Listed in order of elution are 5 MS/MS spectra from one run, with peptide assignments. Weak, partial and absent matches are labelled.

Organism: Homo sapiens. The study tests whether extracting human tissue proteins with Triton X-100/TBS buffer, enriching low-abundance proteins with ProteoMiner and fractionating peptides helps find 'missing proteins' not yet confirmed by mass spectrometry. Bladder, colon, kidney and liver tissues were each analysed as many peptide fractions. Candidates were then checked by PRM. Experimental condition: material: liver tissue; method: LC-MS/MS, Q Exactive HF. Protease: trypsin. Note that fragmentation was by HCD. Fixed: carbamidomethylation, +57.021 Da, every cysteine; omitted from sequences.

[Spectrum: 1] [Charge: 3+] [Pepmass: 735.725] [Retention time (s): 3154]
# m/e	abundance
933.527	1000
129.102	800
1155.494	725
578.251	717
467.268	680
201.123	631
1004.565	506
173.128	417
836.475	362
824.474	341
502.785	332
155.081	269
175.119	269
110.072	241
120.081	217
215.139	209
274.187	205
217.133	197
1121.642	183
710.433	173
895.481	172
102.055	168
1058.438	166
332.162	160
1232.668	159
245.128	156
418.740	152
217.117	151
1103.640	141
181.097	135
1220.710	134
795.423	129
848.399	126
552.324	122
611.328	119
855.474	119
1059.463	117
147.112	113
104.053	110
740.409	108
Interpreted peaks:
  102.06 Imm-E
  110.07 Imm-H
  120.08 Imm-F
  173.13 SI-CO internal
  175.12 y1
  201.12 SI internal
  217.13 PF-CO internal
  245.13 PF internal
  274.19 y2
  332.16 PFS internal
  418.74 y7(2+)
  467.27 y8(2+)
  502.79 y9(2+)
  552.32 y10(2+)
  611.33 y5
  795.42 y14(2+)
  836.48 y7
  895.48 y16(2+)
  933.53 y8
  1004.57 y9
  1103.64 y10
  1232.67 y11
Likeliest peptide: [+43.0058]-KPFSIEEVEVAPPKAHEVR [confident]
Theoretical neutral mass: 2204.1590 Da

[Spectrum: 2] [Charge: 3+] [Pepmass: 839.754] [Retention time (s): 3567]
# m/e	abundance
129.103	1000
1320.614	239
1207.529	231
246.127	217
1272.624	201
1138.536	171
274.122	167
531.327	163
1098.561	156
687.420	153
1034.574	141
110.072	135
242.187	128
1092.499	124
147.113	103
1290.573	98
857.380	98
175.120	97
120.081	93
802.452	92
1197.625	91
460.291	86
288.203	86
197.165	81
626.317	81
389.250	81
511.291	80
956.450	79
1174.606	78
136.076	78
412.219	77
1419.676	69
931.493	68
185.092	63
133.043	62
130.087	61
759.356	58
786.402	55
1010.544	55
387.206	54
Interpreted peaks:
  129.10 y1-H2O
  130.09 y1-NH3
  133.04 Imm-C(cam)
  147.11 y1
  242.19 b2
  389.25 y3
  412.22 PSLN internal
  460.29 y4
  511.29 PSLNV internal
  531.33 y5
  626.32 PSLNVD internal
  687.42 y7
  802.45 y8
  931.49 y9
  1098.56 b10
  1197.63 b11
Likeliest peptide: KIPSLNVDCAVLDCEDGVAANKK selected as M+1 [fairly confident]
Theoretical neutral mass: 2515.2411 Da
Protein: Citramalyl-CoA lyase, mitochondrial (CLYBL, Q8N0X4)

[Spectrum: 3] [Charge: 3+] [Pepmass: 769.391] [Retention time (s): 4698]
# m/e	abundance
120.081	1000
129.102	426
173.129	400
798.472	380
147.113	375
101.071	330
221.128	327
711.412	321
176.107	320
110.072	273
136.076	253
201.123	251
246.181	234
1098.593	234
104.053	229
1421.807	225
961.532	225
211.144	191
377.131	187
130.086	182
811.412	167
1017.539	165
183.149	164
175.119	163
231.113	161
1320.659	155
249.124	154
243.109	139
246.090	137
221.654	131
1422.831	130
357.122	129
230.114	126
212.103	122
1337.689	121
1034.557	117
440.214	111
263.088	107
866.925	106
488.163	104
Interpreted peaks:
  101.07 Imm-Q
  104.05 Imm-M
  110.07 Imm-H
  120.08 Imm-F
  129.10 y1-H2O
  130.09 y1-NH3
  136.08 Imm-Y
  147.11 y1
  183.15 PI-CO internal
  211.14 PI internal
  212.10 PN internal
  221.13 a2
  230.11 TQ internal
  231.11 b2-H2O
  243.11 QN internal
  246.09 NM internal
  246.18 y2
  249.12 b2
  263.09 MM internal
  377.13 NMM internal
  440.21 PNEV internal
  711.41 y12(2+)
  798.47 y7
  961.53 y8
  1098.59 y9
  1421.81 y12
Likeliest peptide: FTQNMMMPIIHYPNEVIVK selected as M+1 [fairly confident]
Theoretical neutral mass: 2304.1469 Da
Protein: NAD(P)H oxidoreductase RTN4IP1, mitochondrial (RTN4IP1, Q8WWV3)

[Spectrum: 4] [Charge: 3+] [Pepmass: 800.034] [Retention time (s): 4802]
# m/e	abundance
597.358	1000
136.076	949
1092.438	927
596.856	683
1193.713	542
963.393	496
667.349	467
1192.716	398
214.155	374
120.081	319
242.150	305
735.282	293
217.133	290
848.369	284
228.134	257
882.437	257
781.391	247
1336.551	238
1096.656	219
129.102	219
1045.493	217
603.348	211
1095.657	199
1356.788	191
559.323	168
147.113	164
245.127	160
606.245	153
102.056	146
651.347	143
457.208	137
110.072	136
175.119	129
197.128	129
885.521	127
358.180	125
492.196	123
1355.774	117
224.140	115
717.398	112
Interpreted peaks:
  102.06 Imm-E
  110.07 Imm-H
  120.08 Imm-F
  129.10 y1-H2O
  136.08 Imm-Y
  147.11 y1
  217.13 PF-CO internal
  245.13 PF internal
  358.18 PIM[+15.9949] internal
  457.21 y3
  492.20 b4-NH3
  603.35 y5-CH4SO
  606.25 b5-NH3
  667.35 y5
  735.28 b6-NH3
  781.39 y6
  848.37 b7-NH3
  882.44 y7
  963.39 b8-NH3
  1045.49 y8
  1092.44 b9-NH3
  1336.55 b11-NH3
Likeliest peptide: QWGHNELDEPFYTNPIM[+15.9949]YK [fairly confident]
Theoretical neutral mass: 2397.0736 Da
Protein: 2-oxoadipate dehydrogenase complex component E1 (DHTKD1, Q96HY7)

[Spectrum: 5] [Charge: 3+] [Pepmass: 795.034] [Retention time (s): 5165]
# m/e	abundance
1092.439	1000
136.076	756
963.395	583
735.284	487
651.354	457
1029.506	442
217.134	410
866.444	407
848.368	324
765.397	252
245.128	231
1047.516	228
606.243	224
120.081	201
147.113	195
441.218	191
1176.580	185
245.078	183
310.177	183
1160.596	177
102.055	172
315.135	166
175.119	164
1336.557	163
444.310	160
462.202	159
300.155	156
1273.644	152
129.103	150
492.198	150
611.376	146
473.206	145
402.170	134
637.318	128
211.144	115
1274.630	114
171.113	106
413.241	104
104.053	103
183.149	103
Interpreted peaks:
  102.06 Imm-E
  104.05 Imm-M
  120.08 Imm-F
  129.10 y1-H2O
  136.08 Imm-Y
  147.11 y1
  183.15 PI-CO internal
  211.14 PI internal
  217.13 PF-CO internal
  245.08 DE internal
  245.13 PF internal
  310.18 y2
  441.22 y3
  492.20 b4-NH3
  606.24 b5-NH3
  637.32 y10(2+)
  651.35 y5
  735.28 b6-NH3
  765.40 y6
  848.37 b7-NH3
  866.44 y7
  963.40 b8-NH3
  1029.51 y8
  1092.44 b9-NH3
  1176.58 y9
  1273.64 y10
  1336.56 b11-NH3
Likeliest peptide: QWGHNELDEPFYTNPIMYK selected as M+1 [leaning] or Q[+0.9840]WGHNELDEPFYTNPIMYK [doubtful]
Protein: 2-oxoadipate dehydrogenase complex component E1 (DHTKD1, Q96HY7)